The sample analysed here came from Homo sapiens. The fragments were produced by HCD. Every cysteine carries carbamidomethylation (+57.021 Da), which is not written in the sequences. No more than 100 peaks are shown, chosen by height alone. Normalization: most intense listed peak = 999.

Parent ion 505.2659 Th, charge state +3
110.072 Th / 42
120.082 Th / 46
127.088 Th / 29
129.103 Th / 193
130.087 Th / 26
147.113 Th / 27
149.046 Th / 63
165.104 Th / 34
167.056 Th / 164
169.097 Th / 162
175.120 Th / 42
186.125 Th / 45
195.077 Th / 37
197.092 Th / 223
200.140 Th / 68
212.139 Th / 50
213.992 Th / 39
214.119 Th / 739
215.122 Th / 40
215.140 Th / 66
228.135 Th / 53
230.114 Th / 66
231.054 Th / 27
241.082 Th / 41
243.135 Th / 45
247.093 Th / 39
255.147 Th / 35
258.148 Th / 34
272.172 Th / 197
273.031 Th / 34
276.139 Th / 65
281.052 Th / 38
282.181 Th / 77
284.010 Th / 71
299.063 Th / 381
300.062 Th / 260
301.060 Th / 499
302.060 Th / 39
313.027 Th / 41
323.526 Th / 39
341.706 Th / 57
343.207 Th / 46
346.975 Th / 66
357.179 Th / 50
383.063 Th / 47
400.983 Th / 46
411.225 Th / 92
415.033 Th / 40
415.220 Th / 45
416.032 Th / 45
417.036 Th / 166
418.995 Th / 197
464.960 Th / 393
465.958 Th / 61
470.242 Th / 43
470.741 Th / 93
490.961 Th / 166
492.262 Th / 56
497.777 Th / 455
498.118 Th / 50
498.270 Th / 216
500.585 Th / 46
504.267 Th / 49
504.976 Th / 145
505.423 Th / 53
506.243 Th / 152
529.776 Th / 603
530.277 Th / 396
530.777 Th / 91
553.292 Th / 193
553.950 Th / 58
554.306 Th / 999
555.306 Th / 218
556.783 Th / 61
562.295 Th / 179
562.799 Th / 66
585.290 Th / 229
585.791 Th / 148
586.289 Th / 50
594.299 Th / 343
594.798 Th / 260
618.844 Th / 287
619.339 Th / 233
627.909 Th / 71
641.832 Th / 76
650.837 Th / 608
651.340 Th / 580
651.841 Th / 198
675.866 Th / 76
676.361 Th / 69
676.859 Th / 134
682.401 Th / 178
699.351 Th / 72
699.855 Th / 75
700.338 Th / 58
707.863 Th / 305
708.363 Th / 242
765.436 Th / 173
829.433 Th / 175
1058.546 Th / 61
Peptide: VNLETQM(ox)KPNAPR
Estimated confidence: high, 99%
Modifications: oxidation on M7
Chemical formula: C63H108N20O21S
Calculated mass: 1512.7719 Da
Backbone bonds with an ion: 10 of 12
Protein match: Interleukin-27 receptor subunit alpha (IL27RA, Q6UWB1)
Position in protein: 120-132
Neutral mass: 1512.776 Da
Order not shown by the fragments: T5-Q6, P9-N10
Marked peaks: 169.097 = AP internal | 175.120 = y1 | 186.125 = a2 | 197.092 = b2-NH3 | 200.140 = NL-CO internal | 214.119 = b2 | 215.122 = b2 isotope | 215.140 = LE-CO internal | 228.135 = NL internal | 230.114 = TQ internal | 243.135 = LE internal | 255.147 = y2-NH3 | 272.172 = y2 | 276.139 = M(ox)K internal | 341.706 = y6(2+) | 343.207 = y3 | 357.179 = NLE internal | 415.220 = y7(2+) | 470.741 = y8-NH3(2+) | 497.777 = y9-CH4SO(2+) | 529.776 = y9(2+) | 530.277 = y9(2+) isotope | 530.777 = y9(2+) 2nd isotope | 554.306 = y5 | 555.306 = y5 isotope | 562.295 = y10-CH4SO(2+) | 562.799 = y10-CH4SO(2+) isotope | 585.290 = y10-H2O(2+) | 585.791 = y10-H2O(2+) isotope | 586.289 = y10-H2O(2+) 2nd isotope | 594.299 = y10(2+) | 594.798 = y10(2+) isotope | 618.844 = y11-CH4SO(2+) | 641.832 = y11-H2O(2+) | 650.837 = y11(2+) | 651.340 = y11(2+) isotope | 651.841 = y11(2+) 2nd isotope | 675.866 = y12-CH4SO(2+) | 676.361 = y12-CH4SO(2+) isotope | 682.401 = y6 | 699.351 = y12-NH3(2+) | 699.855 = y12-NH3(2+) isotope | 707.863 = y12(2+) | 708.363 = y12(2+) isotope | 765.436 = y7-CH4SO | 829.433 = y7 | 1058.546 = y9